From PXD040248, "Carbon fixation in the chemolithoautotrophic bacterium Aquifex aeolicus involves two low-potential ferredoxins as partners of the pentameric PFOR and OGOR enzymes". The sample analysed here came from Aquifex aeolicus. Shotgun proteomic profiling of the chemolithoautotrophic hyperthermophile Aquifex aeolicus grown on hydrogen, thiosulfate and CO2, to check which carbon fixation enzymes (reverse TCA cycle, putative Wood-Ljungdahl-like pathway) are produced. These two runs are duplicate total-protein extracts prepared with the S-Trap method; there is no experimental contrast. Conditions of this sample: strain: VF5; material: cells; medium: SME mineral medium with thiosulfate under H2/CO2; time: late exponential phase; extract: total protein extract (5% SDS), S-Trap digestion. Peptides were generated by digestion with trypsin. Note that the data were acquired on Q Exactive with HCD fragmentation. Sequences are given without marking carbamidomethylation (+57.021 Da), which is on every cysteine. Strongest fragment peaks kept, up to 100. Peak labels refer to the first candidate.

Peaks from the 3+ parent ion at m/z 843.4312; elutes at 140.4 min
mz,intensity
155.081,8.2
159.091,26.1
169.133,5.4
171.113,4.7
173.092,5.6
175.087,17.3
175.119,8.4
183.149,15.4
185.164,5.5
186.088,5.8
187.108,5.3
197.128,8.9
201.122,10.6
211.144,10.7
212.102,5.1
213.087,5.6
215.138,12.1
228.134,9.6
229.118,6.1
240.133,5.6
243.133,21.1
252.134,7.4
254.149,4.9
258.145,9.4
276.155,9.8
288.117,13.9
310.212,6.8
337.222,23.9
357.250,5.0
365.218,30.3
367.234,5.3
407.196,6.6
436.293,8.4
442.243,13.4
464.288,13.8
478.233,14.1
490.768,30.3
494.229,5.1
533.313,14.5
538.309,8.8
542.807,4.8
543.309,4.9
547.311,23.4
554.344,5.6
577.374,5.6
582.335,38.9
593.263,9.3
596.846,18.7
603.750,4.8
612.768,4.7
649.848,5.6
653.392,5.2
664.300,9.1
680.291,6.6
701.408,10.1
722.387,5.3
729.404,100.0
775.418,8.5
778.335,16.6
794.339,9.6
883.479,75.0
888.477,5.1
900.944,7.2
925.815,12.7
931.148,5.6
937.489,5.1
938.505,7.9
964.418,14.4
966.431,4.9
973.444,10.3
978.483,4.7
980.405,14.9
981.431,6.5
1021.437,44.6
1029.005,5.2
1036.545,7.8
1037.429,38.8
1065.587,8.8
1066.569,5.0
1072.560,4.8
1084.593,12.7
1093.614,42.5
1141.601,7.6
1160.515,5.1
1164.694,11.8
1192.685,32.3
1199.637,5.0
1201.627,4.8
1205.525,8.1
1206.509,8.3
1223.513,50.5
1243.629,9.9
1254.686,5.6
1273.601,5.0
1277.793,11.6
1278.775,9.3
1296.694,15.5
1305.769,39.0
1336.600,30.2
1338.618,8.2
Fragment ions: 155.081 -> int. PG, 159.091 -> W immonium, 183.149 -> int. PL-CO, 186.088 -> int. NA, 197.128 -> int. TI-H2O, 211.144 -> int. PL, 212.102 -> int. NP, 215.138 -> int. TI, 252.134 -> int. PGP, 258.145 -> y(2)-H2O, 276.155 -> y(2), 310.212 -> int. PLV, 365.218 -> int. PGPL, 367.234 -> int. GPLV, 407.196 -> y(3), 442.243 -> b(8) 2+, 464.288 -> int. PGPLV, 478.233 -> y(4), 490.768 -> b(9) 2+, 538.309 -> b(10)-H2O 2+, 547.311 -> b(10) 2+, 554.344 -> a(5), 577.374 -> int. PGPLVL, 582.335 -> b(5), 593.263 -> y(5), 596.846 -> b(11) 2+, 603.750 -> y(10)-NH3 2+, 653.392 -> b(12) 2+, 664.300 -> y(6), 701.408 -> a(6), 729.404 -> b(6), 778.335 -> y(7), 883.479 -> b(8), 964.418 -> y(8), 1021.437 -> y(9), 1093.614 -> b(10), 1164.694 -> a(11), 1192.685 -> b(11), 1223.513 -> y(10), 1305.769 -> b(12), 1336.600 -> y(11)
Putative peptide: RNPTIFPGPLVLW[Oxidation]GWNADAMEK, 70%; else RNPTIFPGPLVLWGW[Oxidation]NADAMEK, 15%; else RNPTIFPGPLVLWGWNADAM[Oxidation]EK, 10%
Too few site-determining ions to place the modification firmly.
Protein: 2-oxoglutarate:ferredoxin oxidoreductase (aq_1166, O67228)
Taxon: Aquifex aeolicus
Observed mass: 2527.272 Da